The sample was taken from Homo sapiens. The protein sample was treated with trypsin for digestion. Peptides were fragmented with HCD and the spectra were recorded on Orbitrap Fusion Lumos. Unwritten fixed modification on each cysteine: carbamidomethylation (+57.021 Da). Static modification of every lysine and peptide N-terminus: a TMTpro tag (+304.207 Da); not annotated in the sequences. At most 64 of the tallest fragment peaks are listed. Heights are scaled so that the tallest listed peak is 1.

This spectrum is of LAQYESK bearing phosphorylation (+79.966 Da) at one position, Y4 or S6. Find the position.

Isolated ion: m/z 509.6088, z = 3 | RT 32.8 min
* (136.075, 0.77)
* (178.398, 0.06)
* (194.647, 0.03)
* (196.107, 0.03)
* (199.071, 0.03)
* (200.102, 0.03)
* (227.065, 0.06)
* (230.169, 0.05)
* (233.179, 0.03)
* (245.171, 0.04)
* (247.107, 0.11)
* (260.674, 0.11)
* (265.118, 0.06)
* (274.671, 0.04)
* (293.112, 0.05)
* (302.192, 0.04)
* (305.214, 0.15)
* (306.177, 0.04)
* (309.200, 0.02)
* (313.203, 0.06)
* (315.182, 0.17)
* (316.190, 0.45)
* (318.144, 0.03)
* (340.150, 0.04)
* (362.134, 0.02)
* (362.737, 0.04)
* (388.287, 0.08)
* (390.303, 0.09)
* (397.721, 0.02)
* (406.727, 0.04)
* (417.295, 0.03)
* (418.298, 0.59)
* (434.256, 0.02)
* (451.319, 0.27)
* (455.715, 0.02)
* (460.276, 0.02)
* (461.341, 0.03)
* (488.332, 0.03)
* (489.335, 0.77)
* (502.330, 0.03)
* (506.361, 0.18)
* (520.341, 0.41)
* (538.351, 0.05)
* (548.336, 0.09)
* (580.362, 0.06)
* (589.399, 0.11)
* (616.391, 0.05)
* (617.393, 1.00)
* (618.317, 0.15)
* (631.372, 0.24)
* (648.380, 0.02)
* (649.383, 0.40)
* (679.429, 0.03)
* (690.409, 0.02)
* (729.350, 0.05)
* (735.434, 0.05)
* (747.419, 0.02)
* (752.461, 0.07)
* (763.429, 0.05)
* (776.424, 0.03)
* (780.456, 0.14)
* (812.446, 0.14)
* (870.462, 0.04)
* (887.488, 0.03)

It sits on S6: LAQYES(ph)K. For y2 at 618.317 and b4 at 780.456, S6 gives a match and placement on Y4 gives none.

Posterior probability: 0.99
Fragment annotation: 451.319 (y1), 618.317 (y2), 455.715 (y4++), 418.298 (b1), 489.335 (b2), 617.393 (b3), 780.456 (b4), 520.341 (y2-H3PO4), 260.674 (y2-H3PO4++), 649.383 (y3-H3PO4), 729.350 (y3-H2O), 812.446 (y4-H3PO4), 406.727 (y4-H3PO4++), 763.429 (b4-NH3), 390.303 (a1), 461.341 (a2), 589.399 (a3), 752.461 (a4), 200.102 (int. AQ), 265.118 (int. YE-CO), 293.112 (int. YE), 136.075 (imm Y), 305.214 (cleaved tag)